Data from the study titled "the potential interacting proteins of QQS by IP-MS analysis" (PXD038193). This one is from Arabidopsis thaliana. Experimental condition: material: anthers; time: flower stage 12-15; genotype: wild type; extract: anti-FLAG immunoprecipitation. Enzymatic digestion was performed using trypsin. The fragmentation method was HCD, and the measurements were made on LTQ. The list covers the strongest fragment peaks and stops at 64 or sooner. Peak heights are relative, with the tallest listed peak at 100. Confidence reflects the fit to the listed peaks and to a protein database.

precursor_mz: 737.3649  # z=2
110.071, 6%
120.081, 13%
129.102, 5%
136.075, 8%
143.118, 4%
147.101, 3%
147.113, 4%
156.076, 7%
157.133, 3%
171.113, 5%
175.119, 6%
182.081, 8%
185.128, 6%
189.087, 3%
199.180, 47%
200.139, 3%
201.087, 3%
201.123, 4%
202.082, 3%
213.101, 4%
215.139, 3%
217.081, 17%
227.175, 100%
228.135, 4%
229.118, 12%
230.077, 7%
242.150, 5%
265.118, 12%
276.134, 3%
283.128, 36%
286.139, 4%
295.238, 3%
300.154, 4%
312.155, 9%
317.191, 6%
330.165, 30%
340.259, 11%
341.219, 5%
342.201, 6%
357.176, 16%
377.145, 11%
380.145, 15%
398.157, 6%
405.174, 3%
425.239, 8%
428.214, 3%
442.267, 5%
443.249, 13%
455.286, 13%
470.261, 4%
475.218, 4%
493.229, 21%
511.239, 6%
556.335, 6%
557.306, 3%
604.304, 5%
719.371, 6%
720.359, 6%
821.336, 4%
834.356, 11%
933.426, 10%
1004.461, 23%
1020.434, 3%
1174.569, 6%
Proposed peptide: ADIGIAVDDATDAAR
Conf.: 0.90
Alternatives: none
Chemical formula: C60H100N18O25
Share of listed intensity explained: 15%
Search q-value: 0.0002
Measured neutral mass: 1472.715 Da
Matched peaks: y1 = 175.119 | y3 = 317.191 | y6 = 604.304 | y8 = 834.356 | y9 = 933.426 | y10 = 1004.461 | y12 = 1174.569 | b3 = 300.154 | b4 = 357.176 | b5 = 470.261 | a5 = 442.267